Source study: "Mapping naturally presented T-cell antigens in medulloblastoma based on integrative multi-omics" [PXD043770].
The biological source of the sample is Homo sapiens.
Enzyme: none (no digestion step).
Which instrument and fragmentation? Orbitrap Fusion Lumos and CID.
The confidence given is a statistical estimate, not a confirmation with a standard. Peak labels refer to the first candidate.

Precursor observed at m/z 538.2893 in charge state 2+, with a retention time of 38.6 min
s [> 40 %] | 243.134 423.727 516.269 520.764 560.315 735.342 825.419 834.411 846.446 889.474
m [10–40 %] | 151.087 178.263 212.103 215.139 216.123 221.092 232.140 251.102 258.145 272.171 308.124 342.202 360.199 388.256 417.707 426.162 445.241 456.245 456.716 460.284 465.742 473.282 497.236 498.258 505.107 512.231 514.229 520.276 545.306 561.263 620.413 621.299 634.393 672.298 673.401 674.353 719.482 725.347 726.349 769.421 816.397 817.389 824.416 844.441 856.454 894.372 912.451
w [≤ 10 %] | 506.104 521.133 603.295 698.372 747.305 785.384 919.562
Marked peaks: 232.14 [y2] | 360.20 [y3] | 445.24 [y8(2+)] | 473.28 [y4] | 498.26 [b5-H2O] | 516.27 [b5] | 560.32 [y5] | 603.30 [b6] | 673.40 [y6] | 698.37 [b7-H2O] | 844.44 [b8] | 889.47 [y8]
Peptide: SVSELSLQGR - 0.99
Explained intensity: 20%
Cleavages seen: 6 of 9
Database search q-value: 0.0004
Protein's organism: Homo sapiens
Observed mass: 1074.564 Da
Probable co-eluting peptide: GVAEVVFVKK (2+), giving 456.25 [b5] | 620.41 [y5] | 719.48 [y6] | 919.56 [y8]